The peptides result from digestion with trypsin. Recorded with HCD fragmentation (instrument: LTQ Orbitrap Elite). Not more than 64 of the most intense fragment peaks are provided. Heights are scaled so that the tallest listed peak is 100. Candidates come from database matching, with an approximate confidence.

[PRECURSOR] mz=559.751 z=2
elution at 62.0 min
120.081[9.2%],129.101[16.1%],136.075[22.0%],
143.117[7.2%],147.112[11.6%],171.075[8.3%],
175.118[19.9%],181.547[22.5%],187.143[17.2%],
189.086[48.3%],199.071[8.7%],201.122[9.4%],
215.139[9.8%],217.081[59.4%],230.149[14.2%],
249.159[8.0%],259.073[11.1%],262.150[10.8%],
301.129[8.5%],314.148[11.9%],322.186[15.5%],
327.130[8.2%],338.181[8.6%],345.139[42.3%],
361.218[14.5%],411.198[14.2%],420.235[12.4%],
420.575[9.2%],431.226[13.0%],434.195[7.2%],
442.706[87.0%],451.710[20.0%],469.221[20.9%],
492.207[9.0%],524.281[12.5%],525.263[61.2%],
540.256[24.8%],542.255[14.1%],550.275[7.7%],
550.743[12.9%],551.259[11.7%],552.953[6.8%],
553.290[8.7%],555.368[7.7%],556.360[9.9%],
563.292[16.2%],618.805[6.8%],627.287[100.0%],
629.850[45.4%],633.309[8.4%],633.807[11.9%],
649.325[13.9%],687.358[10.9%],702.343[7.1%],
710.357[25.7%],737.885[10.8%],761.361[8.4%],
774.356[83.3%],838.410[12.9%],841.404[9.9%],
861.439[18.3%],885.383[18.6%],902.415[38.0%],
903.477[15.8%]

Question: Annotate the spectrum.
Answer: y1 at 175.118, y2 at 322.186, y3 at 469.221, y4 at 540.256, y5 at 627.287, y5 2+ at 314.148, y6 at 774.356, y7 at 902.415, y7 2+ at 451.710, b2 at 217.081, b3 at 345.139, b4 at 492.207, y5-CH4SO at 563.292, y6-CH4SO at 710.357, y7-CH4SO at 838.410, y7-NH3 at 885.383, y7-H2O 2+ at 442.706, b2-H2O at 199.071, b3-H2O at 327.130, a2 at 189.086, precursor-H2O 2+ at 550.743, imm. F at 120.081

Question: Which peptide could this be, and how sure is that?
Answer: SEQFSAM[+15.9949]FR
Reliability: 0.99

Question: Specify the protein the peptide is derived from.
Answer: Tubulin beta-6 chain (Tubb6, Q922F4), residues 382 to 390.

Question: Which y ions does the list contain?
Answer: y1, y2, y3, y4, y5, y6 and y7.

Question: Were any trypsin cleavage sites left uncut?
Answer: Missed cleavages: none.

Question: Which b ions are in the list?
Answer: b2, b3 and b4.